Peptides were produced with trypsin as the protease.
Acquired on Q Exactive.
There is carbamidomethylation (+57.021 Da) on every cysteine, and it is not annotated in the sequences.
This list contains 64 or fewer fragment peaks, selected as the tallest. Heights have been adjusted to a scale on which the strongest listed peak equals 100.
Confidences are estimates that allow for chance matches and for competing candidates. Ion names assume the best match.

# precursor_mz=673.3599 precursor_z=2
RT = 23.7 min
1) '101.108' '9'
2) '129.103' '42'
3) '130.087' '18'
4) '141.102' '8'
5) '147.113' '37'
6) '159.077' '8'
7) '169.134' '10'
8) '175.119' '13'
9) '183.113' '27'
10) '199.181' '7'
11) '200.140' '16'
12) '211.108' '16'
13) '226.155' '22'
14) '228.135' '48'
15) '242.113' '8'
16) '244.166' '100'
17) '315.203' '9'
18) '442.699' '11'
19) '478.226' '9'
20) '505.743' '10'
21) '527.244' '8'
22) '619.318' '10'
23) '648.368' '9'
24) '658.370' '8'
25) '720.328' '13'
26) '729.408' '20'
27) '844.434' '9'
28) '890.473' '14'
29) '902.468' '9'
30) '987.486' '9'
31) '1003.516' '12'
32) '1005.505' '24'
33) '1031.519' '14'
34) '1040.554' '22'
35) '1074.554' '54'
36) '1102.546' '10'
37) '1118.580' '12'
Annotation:
147.113  y1
244.166  y2
315.203  y3
1005.505  y9
1118.580  y10
228.135  b2
478.226  b4
720.328  b6
1031.519  b9
1102.546  b10
129.103  y1-H2O
130.087  y1-NH3
226.155  y2-H2O
987.486  y9-H2O
211.108  b2-NH3
200.140  a2
1003.516  a9
1074.554  a10
101.108  immonium K
Possible peptides:
1) LNIDQNPLTAPK + a sodium ion in place of a proton (+21.982 Da) (site open), probability 90%